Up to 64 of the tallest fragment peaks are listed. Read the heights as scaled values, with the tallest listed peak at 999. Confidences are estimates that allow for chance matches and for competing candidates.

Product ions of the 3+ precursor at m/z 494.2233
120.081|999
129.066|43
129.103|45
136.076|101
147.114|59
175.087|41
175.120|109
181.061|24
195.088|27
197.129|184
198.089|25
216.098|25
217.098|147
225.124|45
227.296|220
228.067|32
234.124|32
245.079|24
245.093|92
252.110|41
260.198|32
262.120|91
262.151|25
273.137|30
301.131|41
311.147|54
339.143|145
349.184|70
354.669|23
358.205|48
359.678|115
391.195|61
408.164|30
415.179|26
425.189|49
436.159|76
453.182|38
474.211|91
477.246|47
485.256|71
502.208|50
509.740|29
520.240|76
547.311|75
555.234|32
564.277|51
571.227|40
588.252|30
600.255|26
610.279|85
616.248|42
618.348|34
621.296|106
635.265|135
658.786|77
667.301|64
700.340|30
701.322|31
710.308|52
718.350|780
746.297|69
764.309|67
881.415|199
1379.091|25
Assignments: {"y1": 175.120, "y2": 262.151, "y3": 349.184, "y4": 477.246, "y5": 564.277, "y6": 621.296, "y7": 718.350, "y7++": 359.678, "y8": 881.415, "y9++": 509.740, "y12++": 610.279, "y13++": 667.301, "b2": 262.120, "b6": 600.255, "y7-H2O": 700.340, "y7-NH3": 701.322, "y13-NH3++": 658.786, "b2-NH3": 245.093, "b7-NH3": 746.297, "a2": 234.124, "int GH": 195.088, "int SQ-H2O": 198.089, "int SQ": 216.098, "int GGH": 252.110, "int HY-CO": 273.137, "int HY": 301.131, "int SGGH": 339.143, "immonium F": 120.081, "immonium Y": 136.076}
Best hit: FNSGGHYPGSQSSR
Conf.: 0.99
Modified residues: none; Formula: C62H89N21O22; Calculated monoisotopic mass: 1479.6491 Da; Intensity explained: 63%; Cleavages seen: 11 of 13; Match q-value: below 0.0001; Order not shown by the fragments: S3-G5

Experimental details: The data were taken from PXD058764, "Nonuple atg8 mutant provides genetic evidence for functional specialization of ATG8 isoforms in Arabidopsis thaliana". organism=Arabidopsis thaliana. Sample details: strain: Col-0; material: seedlings, 7-day-old; extract: streptavidin pull-down of biotinylated proteins, on-bead trypsin digest. Peptides were produced with trypsin as the protease. For these measurements the instrument was Orbitrap Exploris 480 and fragmentation was done by HCD.